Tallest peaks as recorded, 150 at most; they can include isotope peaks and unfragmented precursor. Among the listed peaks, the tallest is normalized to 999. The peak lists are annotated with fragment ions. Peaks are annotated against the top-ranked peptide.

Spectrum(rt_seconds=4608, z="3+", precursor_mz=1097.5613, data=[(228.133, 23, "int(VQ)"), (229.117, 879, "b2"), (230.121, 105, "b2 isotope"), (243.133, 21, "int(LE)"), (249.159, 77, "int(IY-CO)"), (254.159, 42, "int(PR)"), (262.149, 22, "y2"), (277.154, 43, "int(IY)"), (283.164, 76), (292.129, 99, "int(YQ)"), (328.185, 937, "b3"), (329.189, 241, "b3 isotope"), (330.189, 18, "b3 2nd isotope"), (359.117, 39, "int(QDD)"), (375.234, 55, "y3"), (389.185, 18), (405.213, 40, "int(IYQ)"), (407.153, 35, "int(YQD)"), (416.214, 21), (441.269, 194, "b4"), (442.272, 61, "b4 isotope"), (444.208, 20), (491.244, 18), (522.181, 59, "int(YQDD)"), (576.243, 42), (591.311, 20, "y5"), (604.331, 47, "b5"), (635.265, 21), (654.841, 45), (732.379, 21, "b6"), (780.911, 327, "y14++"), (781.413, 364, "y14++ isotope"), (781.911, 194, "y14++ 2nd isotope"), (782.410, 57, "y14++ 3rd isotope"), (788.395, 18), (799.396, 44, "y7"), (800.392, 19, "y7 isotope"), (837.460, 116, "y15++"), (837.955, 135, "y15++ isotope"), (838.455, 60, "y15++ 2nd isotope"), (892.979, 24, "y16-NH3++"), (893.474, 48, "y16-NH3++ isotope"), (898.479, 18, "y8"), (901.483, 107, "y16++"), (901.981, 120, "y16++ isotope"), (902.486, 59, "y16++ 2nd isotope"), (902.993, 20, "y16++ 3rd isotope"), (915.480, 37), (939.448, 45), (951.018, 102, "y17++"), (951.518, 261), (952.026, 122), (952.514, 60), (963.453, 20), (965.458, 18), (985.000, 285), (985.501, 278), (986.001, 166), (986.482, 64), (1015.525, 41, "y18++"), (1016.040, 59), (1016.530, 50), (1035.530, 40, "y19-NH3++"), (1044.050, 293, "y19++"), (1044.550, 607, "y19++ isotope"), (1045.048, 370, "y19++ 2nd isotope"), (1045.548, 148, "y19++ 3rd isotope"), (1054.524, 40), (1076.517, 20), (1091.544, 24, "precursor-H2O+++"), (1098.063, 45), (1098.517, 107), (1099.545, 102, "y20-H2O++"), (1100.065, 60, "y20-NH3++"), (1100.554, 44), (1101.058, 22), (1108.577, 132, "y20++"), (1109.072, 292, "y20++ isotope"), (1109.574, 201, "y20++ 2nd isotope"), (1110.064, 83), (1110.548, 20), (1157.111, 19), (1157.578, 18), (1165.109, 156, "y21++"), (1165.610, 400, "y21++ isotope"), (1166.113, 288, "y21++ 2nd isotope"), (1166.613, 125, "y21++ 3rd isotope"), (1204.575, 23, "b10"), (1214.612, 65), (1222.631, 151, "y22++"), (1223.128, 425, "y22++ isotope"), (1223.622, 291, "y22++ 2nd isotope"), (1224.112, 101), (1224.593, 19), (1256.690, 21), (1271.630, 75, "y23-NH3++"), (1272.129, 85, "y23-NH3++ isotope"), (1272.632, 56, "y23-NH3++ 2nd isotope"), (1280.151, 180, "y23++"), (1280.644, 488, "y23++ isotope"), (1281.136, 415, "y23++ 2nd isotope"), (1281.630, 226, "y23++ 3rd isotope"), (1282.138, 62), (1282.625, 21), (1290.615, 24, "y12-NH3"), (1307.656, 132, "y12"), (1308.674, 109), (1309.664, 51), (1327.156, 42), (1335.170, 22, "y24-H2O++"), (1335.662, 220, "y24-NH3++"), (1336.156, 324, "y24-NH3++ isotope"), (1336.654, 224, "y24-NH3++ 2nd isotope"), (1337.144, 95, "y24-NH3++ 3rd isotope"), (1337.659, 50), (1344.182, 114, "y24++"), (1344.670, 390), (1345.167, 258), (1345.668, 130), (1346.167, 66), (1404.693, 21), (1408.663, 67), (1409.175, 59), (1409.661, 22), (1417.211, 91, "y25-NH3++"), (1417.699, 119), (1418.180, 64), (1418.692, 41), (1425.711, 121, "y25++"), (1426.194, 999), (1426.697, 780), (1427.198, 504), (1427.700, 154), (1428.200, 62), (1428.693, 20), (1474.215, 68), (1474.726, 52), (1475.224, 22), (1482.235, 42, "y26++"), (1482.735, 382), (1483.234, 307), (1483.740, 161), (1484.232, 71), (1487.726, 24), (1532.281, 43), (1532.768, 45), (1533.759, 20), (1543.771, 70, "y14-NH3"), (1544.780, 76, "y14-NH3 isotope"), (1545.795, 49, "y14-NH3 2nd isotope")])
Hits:
1. DLVIYQDDLEGEVQIPRPPTNVHASEISR [toss-up]
2. DIVIYQDDLEGEVQIPRPPTNVHASEISR [toss-up]
Neutral mass: 3289.662 Da

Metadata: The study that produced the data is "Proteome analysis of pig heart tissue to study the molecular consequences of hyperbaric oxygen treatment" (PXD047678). The specimen is from Sus scrofa domesticus. The sample: material: heart tissue (left ventricle); treatment: control (normobaric ventilation); extract: Triton X-100 insoluble pellet (myofilaments). Protease for the digest: trypsin. MS/MS on Q Exactive, fragmentation by HCD.